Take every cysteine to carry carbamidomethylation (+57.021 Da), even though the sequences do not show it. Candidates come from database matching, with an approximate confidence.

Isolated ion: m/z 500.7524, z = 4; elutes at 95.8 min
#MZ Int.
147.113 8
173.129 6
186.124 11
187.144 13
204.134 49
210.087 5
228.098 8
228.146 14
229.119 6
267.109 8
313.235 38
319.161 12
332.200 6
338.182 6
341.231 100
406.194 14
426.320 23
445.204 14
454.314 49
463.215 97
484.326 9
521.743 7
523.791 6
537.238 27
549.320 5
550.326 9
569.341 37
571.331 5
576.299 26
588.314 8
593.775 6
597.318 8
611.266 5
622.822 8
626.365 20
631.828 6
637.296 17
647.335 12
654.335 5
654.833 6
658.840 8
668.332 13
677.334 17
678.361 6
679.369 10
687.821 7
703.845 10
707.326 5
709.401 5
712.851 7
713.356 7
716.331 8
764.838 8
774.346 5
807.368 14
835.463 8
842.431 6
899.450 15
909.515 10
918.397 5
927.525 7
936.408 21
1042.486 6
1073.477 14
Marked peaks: 147.113 (y1), 204.134 (y2), 319.161 (y3), 406.194 (y4), 463.215 (y5), 576.299 (y6), 647.335 (y7), 807.368 (y8), 936.408 (y9), 1073.477 (y10), 537.238 (y10++), 593.775 (y11++), 637.296 (y12++), 687.821 (y13++), 716.331 (y14++), 228.146 (b2), 341.231 (b3), 454.314 (b4), 569.341 (b5), 626.365 (b6), 927.525 (b9), 597.318 (b11++), 677.334 (b12++), 712.851 (b13++), 186.124 (y2-H2O), 445.204 (y5-H2O), 918.397 (y9-H2O), 707.326 (y14-H2O++), 764.838 (y15-H2O++), 709.401 (b7-H2O), 909.515 (b9-H2O), 523.791 (b10-H2O++), 588.314 (b11-H2O++), 668.332 (b12-H2O++), 703.845 (b13-H2O++), 313.235 (a3), 426.320 (a4), 229.119 (int. LD), 267.109 (int. HE), 338.182 (int. SIH), 713.356 (b13++ isotope)
Candidates, best first:
* RALLDGTSIHECALGSDGK, 99%
Modified residues: only the fixed ones; Theoretical neutral mass: 1998.9793 Da; Precursor error: +0.6 ppm; Bond coverage: 17 of 18; Observed mass: 1998.980 Da

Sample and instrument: Recorded for this sample: organism: Helicobacter pylori. Digested with trypsin.